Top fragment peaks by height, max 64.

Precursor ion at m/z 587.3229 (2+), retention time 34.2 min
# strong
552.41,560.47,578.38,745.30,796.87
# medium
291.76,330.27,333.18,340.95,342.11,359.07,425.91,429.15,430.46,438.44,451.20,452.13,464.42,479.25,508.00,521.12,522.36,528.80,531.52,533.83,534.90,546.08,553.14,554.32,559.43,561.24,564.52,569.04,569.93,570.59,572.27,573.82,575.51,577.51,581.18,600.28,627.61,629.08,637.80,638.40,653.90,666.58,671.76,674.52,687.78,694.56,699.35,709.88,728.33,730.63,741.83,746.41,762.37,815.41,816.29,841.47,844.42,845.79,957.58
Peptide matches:
1. DTLVAEVLGEK | 0.99
Calculated mass: 1172.6289 Da
Precursor mass error: +2.0 ppm
Intensity explained: 24%
Neutral mass: 1172.631 Da
Stretches of unproven order: D1-T2, A5-V7, G9-K11
Interpreted peaks: {"333.18": "y3+", "745.30": "y7+", "844.42": "y8+", "957.58": "y9+", "479.25": "y9++", "429.15": "b4+", "728.33": "b7+", "841.47": "b8+", "578.38": "prec-H2O++", "746.41": "y7+ isotope"}

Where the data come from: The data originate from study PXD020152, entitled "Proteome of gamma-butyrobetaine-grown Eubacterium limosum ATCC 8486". Origin (species): Eubacterium limosum. Sample conditions: strain: ATCC 8486; genome: CP019962.1; material: cells; treatment: gamma-butyrobetaine as growth substrate; dose: 50 mM; medium: defined anaerobic low salt medium. Digestion was done with trypsin. Spectra from Orbitrap Fusion. Fragment tolerance: 0.5 m/z.